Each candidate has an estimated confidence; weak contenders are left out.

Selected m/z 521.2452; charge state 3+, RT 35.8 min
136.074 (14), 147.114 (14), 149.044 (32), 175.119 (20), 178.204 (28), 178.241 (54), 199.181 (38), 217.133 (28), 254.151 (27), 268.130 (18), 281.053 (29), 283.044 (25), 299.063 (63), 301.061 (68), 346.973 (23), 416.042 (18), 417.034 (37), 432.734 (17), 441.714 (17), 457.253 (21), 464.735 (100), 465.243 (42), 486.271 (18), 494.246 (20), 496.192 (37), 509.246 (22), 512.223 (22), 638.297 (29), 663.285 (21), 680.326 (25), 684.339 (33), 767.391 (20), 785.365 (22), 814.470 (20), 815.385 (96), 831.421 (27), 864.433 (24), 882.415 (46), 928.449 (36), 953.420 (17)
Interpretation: WDGHLAPFENGYR - confident, 99%
Error: +1.8 ppm; Order not fixed by the main ion series: W1-H4, L5-A6, N10-Y12
Marked peaks: Y immonium at 136.074; y1 at 175.119; y7^2+ at 441.714; b4 at 496.192; y4 at 509.246; y5 at 638.297; b6 at 680.326; y6 at 785.365; y7 at 882.415

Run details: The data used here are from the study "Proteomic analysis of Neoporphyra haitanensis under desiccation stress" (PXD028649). The sample was obtained from Pyropia haitanensis. Freeze-dried thalli lysed in SDT buffer, acetone-precipitated, trypsin-digested, desalted; peptides fractionated and analysed by nano-LC (Easy-nLC 1200, PepMap C18) MS/MS on an Orbitrap Fusion Lumos; label-free quantification. Sample conditions: material: thalli; treatment: hydrated (control). The protease here was trypsin. The instrument in this experiment was Orbitrap Fusion Lumos; ions were fragmented by HCD.